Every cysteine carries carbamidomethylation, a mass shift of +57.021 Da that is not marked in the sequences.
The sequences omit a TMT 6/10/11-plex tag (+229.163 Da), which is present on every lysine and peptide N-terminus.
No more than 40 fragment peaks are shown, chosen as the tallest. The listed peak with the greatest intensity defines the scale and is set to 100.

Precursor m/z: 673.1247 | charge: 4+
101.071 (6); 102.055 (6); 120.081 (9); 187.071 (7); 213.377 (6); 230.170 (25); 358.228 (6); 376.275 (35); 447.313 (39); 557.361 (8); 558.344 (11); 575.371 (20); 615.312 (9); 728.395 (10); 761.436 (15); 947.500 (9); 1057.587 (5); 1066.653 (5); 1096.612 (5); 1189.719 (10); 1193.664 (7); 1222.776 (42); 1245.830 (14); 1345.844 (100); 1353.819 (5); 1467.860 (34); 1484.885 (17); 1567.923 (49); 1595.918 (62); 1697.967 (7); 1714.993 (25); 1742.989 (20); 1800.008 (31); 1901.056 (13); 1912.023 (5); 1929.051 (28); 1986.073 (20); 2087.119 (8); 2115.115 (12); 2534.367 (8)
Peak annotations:
- 376.28: y1 +K
- 447.31: y2 +A
- 575.37: y3 +Q
- 761.44: y5 +GE
- 947.50: y7 +GE
- 1222.78: b4
- 1353.82: b5 +M
- 1467.86: b6 +N
- 1595.92: b7 +Q
- 1742.99: b8 +F
- 1800.01: b9 +G
- 1929.05: b10 +E
- 1986.07: b11 +G
- 2115.12: b12 +E
- 557.36: y3-H2O
- 558.34: y3-NH3
- 1912.02: b10-NH3
- 1567.92: a7
- 1714.99: a8
- 1901.06: a10
- 2087.12: a12
- 187.07: int. GE
- 101.07: imm Q
- 102.06: imm E
- 120.08: imm F
- 230.17: whole tag
Sequence: KYKDMNQFGEGEQAK
Posterior probability: 0.99
Runners-up: n/a
Molecular formula: C108[13C]16H197N25[15N]4O34S | Calculated mass: 2688.4717 Da | Precursor mass error: -0.7 ppm | Backbone bonds with an ion: 11 of 14 | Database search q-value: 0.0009 | Organism: Homo sapiens

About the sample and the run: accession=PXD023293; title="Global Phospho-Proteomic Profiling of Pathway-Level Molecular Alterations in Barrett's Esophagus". The sample derives from Homo sapiens. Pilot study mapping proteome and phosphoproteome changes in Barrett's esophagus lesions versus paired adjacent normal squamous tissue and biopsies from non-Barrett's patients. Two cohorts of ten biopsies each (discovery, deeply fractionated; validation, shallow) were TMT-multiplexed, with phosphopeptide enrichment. The protein sample was treated with trypsin for digestion. Spectra were acquired on Q Exactive HF-X. Multiply charged fragments may be listed at their singly charged m/z, since the data were charge-deconvoluted.